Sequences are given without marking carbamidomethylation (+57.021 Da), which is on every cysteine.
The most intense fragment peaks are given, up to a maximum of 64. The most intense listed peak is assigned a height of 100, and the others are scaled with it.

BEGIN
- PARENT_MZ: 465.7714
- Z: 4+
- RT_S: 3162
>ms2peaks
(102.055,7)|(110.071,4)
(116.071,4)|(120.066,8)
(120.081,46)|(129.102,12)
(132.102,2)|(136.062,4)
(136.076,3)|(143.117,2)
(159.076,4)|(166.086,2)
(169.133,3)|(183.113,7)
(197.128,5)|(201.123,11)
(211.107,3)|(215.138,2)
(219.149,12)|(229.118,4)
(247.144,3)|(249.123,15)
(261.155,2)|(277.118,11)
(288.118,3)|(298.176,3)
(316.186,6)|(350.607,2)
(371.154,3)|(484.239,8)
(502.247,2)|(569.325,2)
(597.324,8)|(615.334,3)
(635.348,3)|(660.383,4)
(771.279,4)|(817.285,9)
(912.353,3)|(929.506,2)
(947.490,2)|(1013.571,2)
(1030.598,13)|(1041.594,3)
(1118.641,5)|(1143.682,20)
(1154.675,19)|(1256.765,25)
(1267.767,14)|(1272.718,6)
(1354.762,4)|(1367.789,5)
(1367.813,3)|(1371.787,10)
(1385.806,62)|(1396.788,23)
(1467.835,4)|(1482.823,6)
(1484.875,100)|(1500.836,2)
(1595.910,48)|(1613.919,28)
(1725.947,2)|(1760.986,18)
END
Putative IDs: {"VFEVELLKIERRSEL": 0.99}
Elemental formula: C84H142N22O25 | Calculated mass: 1859.0516 Da | Precursor mass error: +2.6 ppm | Backbone bonds with an ion: 9 of 14 | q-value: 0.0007 | Organism: Mus musculus | Neutral mass: 1859.056 Da | Stretches of unproven order: K8-E10, R11-E14
Annotation:
132.102 y1
660.383 y5
1030.598 y8
1143.682 y9
1256.765 y10
1385.806 y11
1484.875 y12
1613.919 y13
1760.986 y14
247.144 b2
1013.571 y8-NH3
1367.789 y11-H2O
1595.910 y13-H2O
219.149 a2
201.123 EV-CO internal
211.107 EV-H2O internal
229.118 EV internal
249.123 FE-CO internal
277.118 FE internal
102.055 imm(E)
120.081 imm(F)

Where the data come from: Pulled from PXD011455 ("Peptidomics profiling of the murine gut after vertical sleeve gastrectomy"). The origin of the sample is Mus musculus. The analysis was done without digesting the sample with a protease. Recorded on Q Exactive.